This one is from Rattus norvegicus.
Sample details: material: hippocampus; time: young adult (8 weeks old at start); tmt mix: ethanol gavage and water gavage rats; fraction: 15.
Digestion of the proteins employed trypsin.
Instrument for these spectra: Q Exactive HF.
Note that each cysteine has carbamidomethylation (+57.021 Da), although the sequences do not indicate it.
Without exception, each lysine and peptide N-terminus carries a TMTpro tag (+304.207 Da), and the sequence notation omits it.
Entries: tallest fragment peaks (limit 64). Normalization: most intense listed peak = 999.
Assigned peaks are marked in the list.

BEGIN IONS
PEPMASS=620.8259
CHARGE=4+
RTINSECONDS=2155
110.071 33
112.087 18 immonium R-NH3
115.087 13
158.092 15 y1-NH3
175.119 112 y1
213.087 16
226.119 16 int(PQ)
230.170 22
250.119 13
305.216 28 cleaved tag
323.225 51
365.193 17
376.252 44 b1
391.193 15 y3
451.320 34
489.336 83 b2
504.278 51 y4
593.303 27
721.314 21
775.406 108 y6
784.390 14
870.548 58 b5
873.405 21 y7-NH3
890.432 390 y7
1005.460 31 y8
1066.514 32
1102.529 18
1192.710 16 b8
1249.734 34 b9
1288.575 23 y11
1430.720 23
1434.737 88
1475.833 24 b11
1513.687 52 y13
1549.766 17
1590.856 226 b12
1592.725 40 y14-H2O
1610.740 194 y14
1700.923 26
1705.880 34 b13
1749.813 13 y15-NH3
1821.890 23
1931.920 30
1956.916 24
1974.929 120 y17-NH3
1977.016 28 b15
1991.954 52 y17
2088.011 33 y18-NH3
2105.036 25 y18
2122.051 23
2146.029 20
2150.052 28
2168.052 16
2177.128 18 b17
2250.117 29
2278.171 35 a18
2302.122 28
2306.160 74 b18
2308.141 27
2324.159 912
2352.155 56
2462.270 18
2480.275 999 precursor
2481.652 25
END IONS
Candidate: ALPQRPPQGPEDDRDLSER, 99%
Modified residues: only the fixed ones
Elemental formula: C98[13C]7H171N31[15N]2O36
Theoretical neutral mass: 2479.2740 Da
Mass error: +0.2 ppm
Cleavages seen: 13 of 18
Source protein: Protein PAT1 homolog 1 (Patl1, B5DF93)
Protein positions: 153-171
Taxon: Rattus norvegicus